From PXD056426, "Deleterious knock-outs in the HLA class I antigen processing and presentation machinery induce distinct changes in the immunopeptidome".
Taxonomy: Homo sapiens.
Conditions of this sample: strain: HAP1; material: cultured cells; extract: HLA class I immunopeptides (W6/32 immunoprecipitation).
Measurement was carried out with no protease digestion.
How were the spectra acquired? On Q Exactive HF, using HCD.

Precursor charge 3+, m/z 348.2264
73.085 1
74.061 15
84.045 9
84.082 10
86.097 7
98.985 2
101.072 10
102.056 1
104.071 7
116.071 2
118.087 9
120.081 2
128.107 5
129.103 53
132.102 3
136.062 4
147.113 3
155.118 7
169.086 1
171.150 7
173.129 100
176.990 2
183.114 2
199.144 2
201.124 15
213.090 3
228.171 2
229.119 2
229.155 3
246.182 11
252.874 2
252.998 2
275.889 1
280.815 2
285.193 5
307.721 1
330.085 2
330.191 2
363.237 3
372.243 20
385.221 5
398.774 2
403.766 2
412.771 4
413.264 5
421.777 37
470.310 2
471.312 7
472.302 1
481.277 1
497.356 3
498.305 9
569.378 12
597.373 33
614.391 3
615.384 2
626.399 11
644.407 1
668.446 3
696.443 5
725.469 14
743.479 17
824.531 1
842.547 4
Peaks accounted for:
y1+ +V 118.09
y2+ +K 246.18
y3++ +V 173.13
y5++ +RL 307.72
y6+ +E 743.48
y6++ 372.24
y7+ +V 842.55
y7++ 421.78
y8++ +V 471.31
b2+ +TV 201.12
y2-H2O+ 228.17
y2-NH3+ 229.16
y6-H2O+ 725.47
y6-H2O++ 363.24
y7-H2O+ 824.53
y7-H2O++ 412.77
y7-NH3++ 413.26
b2-H2O+ 183.11
a1+ 74.06
int. VV-CO 171.15
int. VV 199.14
int. VE 229.12
int. VER 385.22
int. RLVK 497.36
int. VERL 498.31
imm. E-H2O 84.05
imm. K-NH3 84.08
imm. L/I 86.10
imm. E 102.06
Best candidate: TVVERLVKV
ID confidence: 0.99
Not ruled out: n/a
Mods: none | Theoretical neutral mass: 1041.6546 Da | Share of listed intensity explained: 62% | Cleavages seen: 7 of 8 | Taxon: Homo sapiens | Residues the ladder does not order: R5-L6